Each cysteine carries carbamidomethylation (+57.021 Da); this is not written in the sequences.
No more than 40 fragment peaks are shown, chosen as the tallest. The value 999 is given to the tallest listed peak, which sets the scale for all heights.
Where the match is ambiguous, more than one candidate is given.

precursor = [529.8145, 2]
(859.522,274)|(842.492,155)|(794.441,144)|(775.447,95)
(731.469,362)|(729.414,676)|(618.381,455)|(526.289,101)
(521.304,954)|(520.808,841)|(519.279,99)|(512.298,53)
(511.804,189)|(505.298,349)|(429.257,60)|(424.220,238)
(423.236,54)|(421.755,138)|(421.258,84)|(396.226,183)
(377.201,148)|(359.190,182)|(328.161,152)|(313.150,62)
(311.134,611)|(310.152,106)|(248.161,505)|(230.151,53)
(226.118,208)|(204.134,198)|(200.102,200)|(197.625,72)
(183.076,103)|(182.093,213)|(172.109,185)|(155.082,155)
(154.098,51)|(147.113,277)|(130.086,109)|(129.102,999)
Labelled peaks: {"y1": 147.113, "y2": 248.161, "y3": 377.201, "y4": 505.298, "y5": 618.381, "y6": 731.469, "y7": 859.522, "b2": 200.102, "b3": 328.161, "y1-H2O": 129.102, "y1-NH3": 130.086, "y2-H2O": 230.151, "y3-H2O": 359.190, "y7-NH3": 842.492, "y7-H2O 2+": 421.258, "y7-NH3 2+": 421.755, "b2-H2O": 182.093, "b2-NH3": 183.076, "b3-H2O": 310.152, "b3-NH3": 311.134, "b4-H2O": 423.236, "b4-NH3": 424.220, "b7-NH3": 794.441, "a2": 172.109, "prec-H2O 2+": 520.808, "prec-NH3 2+": 521.304}
Match: QAQIIKETK
Chance of being right: 99%
PTMs: none
Formula: C46H83N13O15
Monoisotopic mass: 1057.6132 Da
Species: Stylophora pistillata
Neutral mass: 1057.614 Da
Residues whose order the peaks leave open: Q1-A2

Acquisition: Sample species: Stylophora pistillata. Recorded for this sample: material: whole body tissue; treatment: seawater pCO2 ~480 ppm (control); time: 62 days; medium: seawater at 28 C; method: Q Exactive HF, label-free. Digestion: trypsin. Which fragmentation method? HCD.